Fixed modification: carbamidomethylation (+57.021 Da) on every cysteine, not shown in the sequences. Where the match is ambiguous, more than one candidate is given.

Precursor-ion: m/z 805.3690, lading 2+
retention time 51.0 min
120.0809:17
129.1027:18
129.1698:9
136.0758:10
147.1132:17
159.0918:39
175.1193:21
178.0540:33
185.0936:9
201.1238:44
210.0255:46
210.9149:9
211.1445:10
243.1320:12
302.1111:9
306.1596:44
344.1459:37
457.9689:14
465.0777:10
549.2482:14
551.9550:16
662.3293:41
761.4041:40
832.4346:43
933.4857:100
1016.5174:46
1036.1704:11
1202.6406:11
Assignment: VEDWM(ox)TAVLNEMR (confidence 0.99)
Molecular formula: C68H108N18O23S2; Monoisotopic mass: 1608.7276 Da; Matched intensity: 64%; Backbone bonds with an ion: 8 of 12; From protein: Dynein axonemal heavy chain 10 (DNAH10, Q8IVF4); Protein positions: 1637-1649; Organism: Homo sapiens
Fragment matches: 159.09 is imm W; 175.12 is y1; 201.12 is a2; 306.16 is y2; 344.15 is b3; 549.25 is y4; 662.33 is y5; 761.40 is y6; 832.43 is y7; 933.49 is y8; 1016.52 is y9-CH4SO

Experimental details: Sample organism: Homo sapiens. Recorded for this sample: material: ejaculated spermatozoa. Cleavage enzyme: trypsin. Fragmented by HCD.